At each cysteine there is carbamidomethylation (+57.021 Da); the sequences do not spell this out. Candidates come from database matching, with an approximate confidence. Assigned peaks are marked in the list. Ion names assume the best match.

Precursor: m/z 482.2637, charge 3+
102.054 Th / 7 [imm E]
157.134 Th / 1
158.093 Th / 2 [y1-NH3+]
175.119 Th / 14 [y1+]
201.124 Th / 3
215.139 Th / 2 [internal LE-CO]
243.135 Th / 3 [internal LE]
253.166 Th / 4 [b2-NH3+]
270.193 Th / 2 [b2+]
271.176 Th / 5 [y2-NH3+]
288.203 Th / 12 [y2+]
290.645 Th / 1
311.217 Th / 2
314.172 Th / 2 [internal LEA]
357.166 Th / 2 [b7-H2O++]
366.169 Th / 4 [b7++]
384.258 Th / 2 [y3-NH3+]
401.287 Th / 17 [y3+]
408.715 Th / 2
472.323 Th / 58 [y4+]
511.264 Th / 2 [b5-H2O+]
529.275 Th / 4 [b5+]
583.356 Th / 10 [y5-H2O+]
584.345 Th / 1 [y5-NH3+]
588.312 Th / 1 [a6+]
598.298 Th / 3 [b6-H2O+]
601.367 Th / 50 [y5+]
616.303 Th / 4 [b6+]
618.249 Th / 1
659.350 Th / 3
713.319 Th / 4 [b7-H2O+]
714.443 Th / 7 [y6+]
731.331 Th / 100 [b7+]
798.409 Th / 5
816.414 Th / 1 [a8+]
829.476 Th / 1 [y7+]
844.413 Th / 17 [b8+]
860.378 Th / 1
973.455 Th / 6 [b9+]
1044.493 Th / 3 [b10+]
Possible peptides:
- LRDGSSDLEALLR	0.99
Chemical formula: C60H105N19O22
Intensity explained: 95%
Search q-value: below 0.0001
From protein: Cytoskeleton assembly control protein SLA2 (SMACR_05400, A0A8S8ZMF4)
Measured neutral mass: 1443.769 Da

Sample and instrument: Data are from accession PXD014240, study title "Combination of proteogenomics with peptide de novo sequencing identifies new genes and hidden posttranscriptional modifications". Source species: Sordaria macrospora. Sample conditions: strain: R19027 (wild type); genotype: wild type; genome: PRJNA391581; material: mycelium; time: 7 days; medium: BMM liquid medium; method: trypsin digestion, pH 8. The peptides come from proteins digested with trypsin.